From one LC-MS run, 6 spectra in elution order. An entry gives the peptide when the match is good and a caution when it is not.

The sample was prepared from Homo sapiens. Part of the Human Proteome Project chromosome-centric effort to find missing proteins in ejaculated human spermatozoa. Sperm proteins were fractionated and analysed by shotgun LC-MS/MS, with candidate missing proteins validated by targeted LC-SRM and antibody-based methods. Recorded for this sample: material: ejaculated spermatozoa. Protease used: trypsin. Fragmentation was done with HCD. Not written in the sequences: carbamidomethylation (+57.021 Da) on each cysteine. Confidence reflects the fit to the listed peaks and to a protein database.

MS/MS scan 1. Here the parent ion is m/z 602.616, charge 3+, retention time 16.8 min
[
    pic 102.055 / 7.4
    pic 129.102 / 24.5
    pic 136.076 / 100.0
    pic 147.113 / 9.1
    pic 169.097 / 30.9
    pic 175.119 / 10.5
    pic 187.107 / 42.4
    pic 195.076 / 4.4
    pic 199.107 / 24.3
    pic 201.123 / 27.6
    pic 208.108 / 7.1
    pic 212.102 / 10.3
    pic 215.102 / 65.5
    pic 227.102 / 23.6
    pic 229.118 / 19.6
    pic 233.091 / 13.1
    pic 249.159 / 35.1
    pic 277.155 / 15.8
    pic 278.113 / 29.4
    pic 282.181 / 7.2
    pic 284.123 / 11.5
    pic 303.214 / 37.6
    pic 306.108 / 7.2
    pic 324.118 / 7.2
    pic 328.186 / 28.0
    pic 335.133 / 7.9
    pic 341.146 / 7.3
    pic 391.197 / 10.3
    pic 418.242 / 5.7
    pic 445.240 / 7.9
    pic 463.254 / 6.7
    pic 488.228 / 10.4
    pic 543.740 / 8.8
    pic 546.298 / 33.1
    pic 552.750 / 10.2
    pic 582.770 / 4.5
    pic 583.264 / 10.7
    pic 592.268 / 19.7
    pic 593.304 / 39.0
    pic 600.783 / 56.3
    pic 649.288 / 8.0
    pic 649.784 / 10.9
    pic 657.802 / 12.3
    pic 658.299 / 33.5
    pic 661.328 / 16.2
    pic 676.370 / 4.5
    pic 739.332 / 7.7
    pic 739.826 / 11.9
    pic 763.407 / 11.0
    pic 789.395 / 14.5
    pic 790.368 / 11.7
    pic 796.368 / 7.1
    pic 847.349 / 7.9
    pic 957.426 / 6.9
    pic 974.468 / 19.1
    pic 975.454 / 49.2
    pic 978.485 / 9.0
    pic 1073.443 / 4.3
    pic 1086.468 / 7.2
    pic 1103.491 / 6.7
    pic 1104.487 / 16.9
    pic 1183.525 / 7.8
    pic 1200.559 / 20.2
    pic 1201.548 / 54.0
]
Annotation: 147.113 is y1, 303.214 is y2, 418.242 is y3, 546.298 is y4, 661.328 is y5, 790.368 is y6, 975.454 is y8, 488.228 is y8 2+, 1104.487 is y9, 552.750 is y9 2+, 1201.548 is y10, 658.299 is y11 2+, 739.826 is y12 2+, 796.368 is y13 2+, 215.102 is b2, 328.186 is b3, 129.102 is y1-H2O, 957.426 is y8-H2O, 1086.468 is y9-H2O, 543.740 is y9-H2O 2+, 1183.525 is y10-H2O, 592.268 is y10-H2O 2+, 649.288 is y11-H2O 2+, 649.784 is y11-NH3 2+, 187.107 is a2, 199.107 is int. PE-CO, 201.123 is int. DL-CO, 212.102 is int. NP, 227.102 is int. PE, 229.118 is int. DL, 249.159 is int. LY-CO, 277.155 is int. LY, 278.113 is int. YN, 284.123 is int. PEG, 341.146 is int. NPE, 391.197 is int. LYN, 102.055 is imm. E, 136.076 is imm. Y
Peptide: VDLYNPEGQQ(+0.98)DQDRK (about even, 60%) / VDLYNPEGQ(+0.98)QDQDRK (less likely, 30%) / VDLYN(+0.98)PEGQQDQDRK (less likely, 5%)
Protein: A-kinase anchor protein 4 (AKAP4, Q5JQC9)
Position in protein: 26-40
Protein's organism: Homo sapiens
Observed mass: 1804.826 Da

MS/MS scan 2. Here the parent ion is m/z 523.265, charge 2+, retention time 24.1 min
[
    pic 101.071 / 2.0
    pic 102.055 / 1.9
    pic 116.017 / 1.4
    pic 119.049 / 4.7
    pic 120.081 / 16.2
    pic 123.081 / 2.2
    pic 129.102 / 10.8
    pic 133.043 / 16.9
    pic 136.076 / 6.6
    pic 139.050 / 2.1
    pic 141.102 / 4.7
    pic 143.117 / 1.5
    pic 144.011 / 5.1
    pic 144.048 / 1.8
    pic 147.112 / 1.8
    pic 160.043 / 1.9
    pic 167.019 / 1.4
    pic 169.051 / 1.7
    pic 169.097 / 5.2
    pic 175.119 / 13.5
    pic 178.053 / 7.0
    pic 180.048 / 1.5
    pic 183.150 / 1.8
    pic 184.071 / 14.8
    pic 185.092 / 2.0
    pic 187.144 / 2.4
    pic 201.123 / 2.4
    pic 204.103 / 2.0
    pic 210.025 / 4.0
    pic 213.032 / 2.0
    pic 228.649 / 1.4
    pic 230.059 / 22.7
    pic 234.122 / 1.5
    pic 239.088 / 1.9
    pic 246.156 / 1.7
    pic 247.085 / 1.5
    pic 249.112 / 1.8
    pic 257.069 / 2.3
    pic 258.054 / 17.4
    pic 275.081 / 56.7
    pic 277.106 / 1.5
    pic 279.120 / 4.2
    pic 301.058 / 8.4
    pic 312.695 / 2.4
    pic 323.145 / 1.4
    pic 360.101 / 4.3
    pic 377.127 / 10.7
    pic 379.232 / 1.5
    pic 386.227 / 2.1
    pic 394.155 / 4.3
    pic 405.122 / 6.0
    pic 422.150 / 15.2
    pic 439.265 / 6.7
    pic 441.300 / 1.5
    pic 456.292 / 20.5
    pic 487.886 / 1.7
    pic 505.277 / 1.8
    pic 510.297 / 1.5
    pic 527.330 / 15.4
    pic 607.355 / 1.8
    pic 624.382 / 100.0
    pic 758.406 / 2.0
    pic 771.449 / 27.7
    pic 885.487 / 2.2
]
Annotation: 175.119 is y1, 246.156 is y2, 456.292 is y4, 228.649 is y4 2+, 527.330 is y5, 624.382 is y6, 312.695 is y6 2+, 771.449 is y7, 386.227 is y7 2+, 885.487 is y8, 275.081 is b2, 422.150 is b3, 439.265 is y4-NH3, 510.297 is y5-NH3, 607.355 is y6-NH3, 257.069 is b2-H2O, 258.054 is b2-NH3, 405.122 is b3-NH3, 133.043 is a1, 247.085 is a2, 394.155 is a3, 141.102 is int. PA-CO, 169.097 is int. PA, 379.232 is int. PAPL, 120.081 is imm. F
Peptide: CNFPAPLAR (almost certain, 99%)
Elemental formula: C46H72N14O12S
Protein: Centrosome-associated protein ALMS1 (ALMS1, Q8TCU4)
Position in protein: 2277-2285
Protein's organism: Homo sapiens
Observed mass: 1044.515 Da

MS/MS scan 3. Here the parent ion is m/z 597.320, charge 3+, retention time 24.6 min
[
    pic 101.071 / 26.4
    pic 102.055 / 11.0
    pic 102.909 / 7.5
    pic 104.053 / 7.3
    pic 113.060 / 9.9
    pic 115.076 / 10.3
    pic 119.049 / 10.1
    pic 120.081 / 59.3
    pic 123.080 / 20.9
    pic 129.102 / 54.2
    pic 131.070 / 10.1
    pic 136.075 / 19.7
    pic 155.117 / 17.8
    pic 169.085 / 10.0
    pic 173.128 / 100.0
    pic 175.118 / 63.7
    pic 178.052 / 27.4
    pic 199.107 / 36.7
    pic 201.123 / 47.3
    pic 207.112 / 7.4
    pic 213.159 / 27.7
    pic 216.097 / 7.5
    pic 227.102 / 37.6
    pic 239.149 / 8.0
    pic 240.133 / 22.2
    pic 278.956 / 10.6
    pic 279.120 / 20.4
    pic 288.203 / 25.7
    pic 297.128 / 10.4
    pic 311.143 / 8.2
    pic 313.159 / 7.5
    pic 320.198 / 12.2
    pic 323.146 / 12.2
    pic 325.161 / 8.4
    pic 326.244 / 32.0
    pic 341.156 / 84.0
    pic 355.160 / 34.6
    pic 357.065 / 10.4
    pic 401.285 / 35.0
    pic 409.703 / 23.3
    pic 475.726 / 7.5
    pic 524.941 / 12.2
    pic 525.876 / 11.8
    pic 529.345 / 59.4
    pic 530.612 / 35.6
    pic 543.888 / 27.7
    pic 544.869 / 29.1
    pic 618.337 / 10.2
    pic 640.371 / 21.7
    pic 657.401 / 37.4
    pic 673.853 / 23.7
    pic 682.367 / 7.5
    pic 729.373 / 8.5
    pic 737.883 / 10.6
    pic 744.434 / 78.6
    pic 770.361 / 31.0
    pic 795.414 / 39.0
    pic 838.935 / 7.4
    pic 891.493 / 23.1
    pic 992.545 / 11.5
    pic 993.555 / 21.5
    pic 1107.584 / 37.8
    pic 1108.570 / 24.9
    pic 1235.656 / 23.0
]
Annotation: 175.118 is y1, 288.203 is y2, 401.285 is y3, 529.345 is y4, 657.401 is y5, 744.434 is y6, 891.493 is y7, 992.545 is y8, 1107.584 is y9, 1235.656 is y10, 618.337 is y10 2+, 682.367 is y11 2+, 795.414 is y13 2+, 530.612 is y13 3+, 838.935 is y14 2+, 201.123 is b2, 640.371 is y5-NH3, 673.853 is y11-NH3 2+, 737.883 is y12-H2O 2+, 173.128 is a2, 199.107 is int. PE-CO, 216.097 is int. SQ, 227.102 is int. PE, 355.160 is int. PEQ, 101.071 is imm. Q, 102.055 is imm. E, 120.081 is imm. F
Peptide: LSPEQKDTFSQQILR (almost certain, 99%)
Elemental formula: C78H128N22O26
Protein: Importin-13 (IPO13, O94829)
Position in protein: 918-932
Protein's organism: Homo sapiens
Observed mass: 1788.938 Da

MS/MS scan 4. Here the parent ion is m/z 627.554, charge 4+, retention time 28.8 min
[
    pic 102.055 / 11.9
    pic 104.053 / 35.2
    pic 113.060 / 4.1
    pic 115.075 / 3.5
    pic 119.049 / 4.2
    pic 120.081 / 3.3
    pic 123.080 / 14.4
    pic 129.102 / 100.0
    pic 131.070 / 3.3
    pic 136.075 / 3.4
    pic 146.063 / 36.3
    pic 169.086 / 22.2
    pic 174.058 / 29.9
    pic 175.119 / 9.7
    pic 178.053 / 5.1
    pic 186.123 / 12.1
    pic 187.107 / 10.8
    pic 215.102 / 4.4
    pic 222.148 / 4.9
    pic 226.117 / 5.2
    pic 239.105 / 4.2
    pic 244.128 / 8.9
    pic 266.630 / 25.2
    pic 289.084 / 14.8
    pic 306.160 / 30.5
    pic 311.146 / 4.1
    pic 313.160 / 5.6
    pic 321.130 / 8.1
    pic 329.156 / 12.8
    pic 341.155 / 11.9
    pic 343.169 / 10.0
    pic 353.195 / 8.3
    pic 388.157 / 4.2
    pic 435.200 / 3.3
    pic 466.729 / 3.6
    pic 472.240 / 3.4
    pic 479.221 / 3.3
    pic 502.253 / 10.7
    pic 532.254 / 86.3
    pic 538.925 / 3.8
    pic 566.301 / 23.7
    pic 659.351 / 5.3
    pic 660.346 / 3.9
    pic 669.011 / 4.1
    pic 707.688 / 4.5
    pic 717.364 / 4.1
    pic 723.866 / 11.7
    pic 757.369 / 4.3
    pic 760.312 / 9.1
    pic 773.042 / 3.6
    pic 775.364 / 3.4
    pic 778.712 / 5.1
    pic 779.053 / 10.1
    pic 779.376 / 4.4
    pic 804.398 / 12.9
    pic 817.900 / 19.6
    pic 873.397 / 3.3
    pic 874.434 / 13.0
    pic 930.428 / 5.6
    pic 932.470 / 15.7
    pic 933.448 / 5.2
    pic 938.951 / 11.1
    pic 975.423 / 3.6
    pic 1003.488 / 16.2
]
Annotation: 175.119 is y1, 306.160 is y2, 435.200 is y3, 532.254 is y4, 266.630 is y4 2+, 660.346 is y5, 717.364 is y6, 804.398 is y7, 932.470 is y9, 466.729 is y9 2+, 1003.488 is y10, 502.253 is y10 2+, 566.301 is y11 2+, 659.351 is y13 2+, 723.866 is y14 2+, 817.900 is y16 2+, 874.434 is y17 2+, 938.951 is y18 2+, 669.011 is y19 3+, 778.712 is y22 3+, 174.058 is b1, 289.084 is b2, 388.157 is b3, 760.312 is b6, 873.397 is b7, 930.428 is b8, 779.376 is b14-H2O 2+, 146.063 is a1, 186.123 is int. GK, 187.107 is int. SV, 215.102 is int. DV, 244.128 is int. DK, 472.240 is int. VDKE, 102.055 is imm. E, 104.053 is imm. M, 779.053 is y22 3+ M+1
Peptide: (+42.01)-MDVDKELGMESVKAGASGKPEMR (almost certain, 99%)
Elemental formula: C103H175N29O37S3
Protein: Thioredoxin domain-containing protein 2 (TXNDC2, Q86VQ3)
Position in protein: 1-23
Protein's organism: Homo sapiens
Observed mass: 2506.187 Da

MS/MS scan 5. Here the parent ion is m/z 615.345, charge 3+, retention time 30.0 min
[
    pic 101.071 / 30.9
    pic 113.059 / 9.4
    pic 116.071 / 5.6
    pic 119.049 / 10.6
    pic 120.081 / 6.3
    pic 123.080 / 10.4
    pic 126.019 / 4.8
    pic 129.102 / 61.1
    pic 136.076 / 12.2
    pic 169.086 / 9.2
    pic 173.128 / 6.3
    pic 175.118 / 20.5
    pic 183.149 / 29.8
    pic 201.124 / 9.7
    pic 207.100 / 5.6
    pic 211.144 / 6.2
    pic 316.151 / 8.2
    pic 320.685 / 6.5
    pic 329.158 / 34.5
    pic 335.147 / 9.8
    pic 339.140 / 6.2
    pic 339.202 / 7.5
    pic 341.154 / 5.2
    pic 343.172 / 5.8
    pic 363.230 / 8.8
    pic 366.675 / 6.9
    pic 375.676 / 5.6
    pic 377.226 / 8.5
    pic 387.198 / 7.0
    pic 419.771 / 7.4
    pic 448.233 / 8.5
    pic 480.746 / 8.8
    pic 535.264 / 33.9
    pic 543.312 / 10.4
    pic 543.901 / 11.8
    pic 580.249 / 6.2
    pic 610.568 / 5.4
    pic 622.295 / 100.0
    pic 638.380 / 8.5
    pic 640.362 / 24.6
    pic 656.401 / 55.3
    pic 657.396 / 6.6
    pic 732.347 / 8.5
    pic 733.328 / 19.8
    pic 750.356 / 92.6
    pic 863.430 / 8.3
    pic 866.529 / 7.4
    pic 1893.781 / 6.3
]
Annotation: 175.118 is y1, 335.147 is y2, 448.233 is y3, 535.264 is y4, 622.295 is y5, 750.356 is y6, 375.676 is y6 2+, 863.430 is y7, 480.746 is y8 2+, 543.312 is b5, 656.401 is b6, 732.347 is y6-H2O, 733.328 is y6-NH3, 366.675 is y6-H2O 2+, 173.128 is int. SI-CO, 183.149 is int. LP-CO, 201.124 is int. SI, 211.144 is int. LP, 316.151 is int. SID, 339.202 is int. PIQ, 101.071 is imm. Q
Peptide: (+43.01)-GKVKSIDLPIQSSLCR (highly likely, 90%)
Elemental formula: C78H138N24O25S
Protein: Heat shock 70 kDa protein 4L (HSPA4L, O95757)
Position in protein: 575-590
Protein's organism: Homo sapiens
Observed mass: 1843.013 Da

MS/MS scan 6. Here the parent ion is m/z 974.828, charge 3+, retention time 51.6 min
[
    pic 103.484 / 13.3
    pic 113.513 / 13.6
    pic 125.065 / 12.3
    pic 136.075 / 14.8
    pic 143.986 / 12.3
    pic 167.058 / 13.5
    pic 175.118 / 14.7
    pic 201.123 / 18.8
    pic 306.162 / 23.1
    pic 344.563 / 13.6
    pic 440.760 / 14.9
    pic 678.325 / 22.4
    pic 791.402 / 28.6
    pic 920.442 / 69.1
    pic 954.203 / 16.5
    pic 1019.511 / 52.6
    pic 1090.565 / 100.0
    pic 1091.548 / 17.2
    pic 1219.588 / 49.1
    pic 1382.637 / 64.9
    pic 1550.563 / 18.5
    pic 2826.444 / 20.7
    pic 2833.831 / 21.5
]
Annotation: 175.118 is y1, 306.162 is y2, 678.325 is y6, 791.402 is y7, 920.442 is y8, 1019.511 is y9, 1090.565 is y10, 1219.588 is y11, 1382.637 is y12, 201.123 is b2, 136.075 is imm. Y
Peptide: ISPRTPASKIASEMAYEAVELTAAEMR (highly likely, 90%)
Elemental formula: C125H208N34O42S2
Protein: A-kinase anchor protein 4 (AKAP4, Q5JQC9)
Position in protein: 261-287
Protein's organism: Homo sapiens
Observed mass: 2921.462 Da